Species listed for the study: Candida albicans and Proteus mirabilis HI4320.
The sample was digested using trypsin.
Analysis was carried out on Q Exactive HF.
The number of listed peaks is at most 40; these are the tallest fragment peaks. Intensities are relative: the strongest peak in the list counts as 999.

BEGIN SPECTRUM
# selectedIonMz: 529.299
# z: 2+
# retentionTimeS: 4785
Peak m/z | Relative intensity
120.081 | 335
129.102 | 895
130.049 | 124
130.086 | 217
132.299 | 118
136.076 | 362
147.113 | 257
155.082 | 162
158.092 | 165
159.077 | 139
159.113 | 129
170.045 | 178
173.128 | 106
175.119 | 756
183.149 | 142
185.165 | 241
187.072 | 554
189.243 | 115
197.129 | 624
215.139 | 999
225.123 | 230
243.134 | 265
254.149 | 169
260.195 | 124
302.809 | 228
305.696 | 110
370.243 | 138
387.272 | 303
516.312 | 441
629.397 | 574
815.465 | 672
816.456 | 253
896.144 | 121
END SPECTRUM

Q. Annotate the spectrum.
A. 215.139 a2, 175.119 y1, 815.465 y7, 629.397 y5, 187.072 int. GE, 516.312 y4, 387.272 y3, 243.134 b2, 225.123 b2-H2O, 158.092 y1-NH3, 159.077 int. GE-CO, 370.243 y3-NH3

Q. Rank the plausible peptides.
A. ELGELELVR
Reliability: very strong, 99%
Other candidates: nothing close

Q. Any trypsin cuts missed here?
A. Zero.

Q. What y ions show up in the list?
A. y1, y3, y4, y5 and y7.

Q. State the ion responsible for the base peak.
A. You are looking at a2 at m/z 215.139, which corresponds to the first 2 residues (EL), charge 1+, minus CO.